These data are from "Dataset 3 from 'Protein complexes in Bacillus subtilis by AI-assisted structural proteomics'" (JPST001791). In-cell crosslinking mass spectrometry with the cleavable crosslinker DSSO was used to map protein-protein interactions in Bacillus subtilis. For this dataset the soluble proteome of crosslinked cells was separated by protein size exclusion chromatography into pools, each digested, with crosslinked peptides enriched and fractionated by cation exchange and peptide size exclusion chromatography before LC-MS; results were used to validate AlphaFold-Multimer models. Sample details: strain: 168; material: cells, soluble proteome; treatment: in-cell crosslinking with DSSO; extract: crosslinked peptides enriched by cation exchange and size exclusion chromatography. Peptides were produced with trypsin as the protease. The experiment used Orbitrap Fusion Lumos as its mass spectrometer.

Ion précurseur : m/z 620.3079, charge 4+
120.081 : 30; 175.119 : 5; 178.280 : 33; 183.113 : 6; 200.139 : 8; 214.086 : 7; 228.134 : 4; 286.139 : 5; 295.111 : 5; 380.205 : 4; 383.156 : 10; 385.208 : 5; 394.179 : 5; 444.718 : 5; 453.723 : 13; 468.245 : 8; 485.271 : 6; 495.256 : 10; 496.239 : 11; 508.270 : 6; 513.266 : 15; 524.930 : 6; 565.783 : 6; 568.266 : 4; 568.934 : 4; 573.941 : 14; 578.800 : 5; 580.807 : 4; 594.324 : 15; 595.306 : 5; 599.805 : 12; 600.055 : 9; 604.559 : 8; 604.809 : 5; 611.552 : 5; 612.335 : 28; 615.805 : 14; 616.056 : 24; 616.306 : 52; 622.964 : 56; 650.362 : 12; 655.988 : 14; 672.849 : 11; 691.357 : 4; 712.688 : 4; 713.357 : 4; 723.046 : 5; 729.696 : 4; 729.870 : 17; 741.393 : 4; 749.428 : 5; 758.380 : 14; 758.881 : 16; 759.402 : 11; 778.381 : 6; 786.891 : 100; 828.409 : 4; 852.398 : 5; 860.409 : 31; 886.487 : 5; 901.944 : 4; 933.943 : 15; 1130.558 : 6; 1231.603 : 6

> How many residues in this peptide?
22 residues in total.

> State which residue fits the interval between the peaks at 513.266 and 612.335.
The residue mass of valine (V) is 99.068, which matches the gap of 99.069.

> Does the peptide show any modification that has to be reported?
Yes - oxidation on M8.

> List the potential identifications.
QVDGIVFM[+15.9949]GGNITDEHVAEFKR
Conf.: 99%
Close rivals: none

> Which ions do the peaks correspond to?
786.891: y14++, 622.964: y16+++, 616.306: y10++, 860.409: y15++, 120.081: immonium F, 612.335: b6, 616.056: parent-NH3++++, 729.870: y12++, 758.881: y13++ iso1, 513.266: b5, 594.324: b6-H2O, 933.943: y16++, 758.380: y13++, 615.805: parent-H2O++++, 655.988: y17+++, 573.941: y15+++, 650.362: y5, 496.239: b5-NH3, 759.402: b7, 672.849: y11++, 495.256: b5-H2O, 383.156: b4-NH3, 200.139: a2, 1231.603: y10, 778.381: y14-NH3++, 1130.558: y9, 565.783: y9++, 485.271: a5, 508.270: y8++, 524.930: y14+++, 595.306: b6-NH3, 749.428: y6, 175.119: y1, 295.111: FM[+15.9949] internal, 286.139: DGI internal, 886.487: y7, 394.179: VFM[+15.9949] internal, 385.208: VDGI internal, 828.409: y15-CH4SO++, 901.944: y16-CH4SO++, 228.134: b2, 712.688: y19+++, 741.393: b7-H2O

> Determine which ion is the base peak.
m/z 786.891 is labelled y14++, which refers to the last 14 residues (GGNITDEHVAEFKR), charge 2+.

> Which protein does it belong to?
Catabolite control protein A (ccpA, P25144), residues 117 to 138.

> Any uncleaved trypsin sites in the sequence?
The peptide has 1, after K21.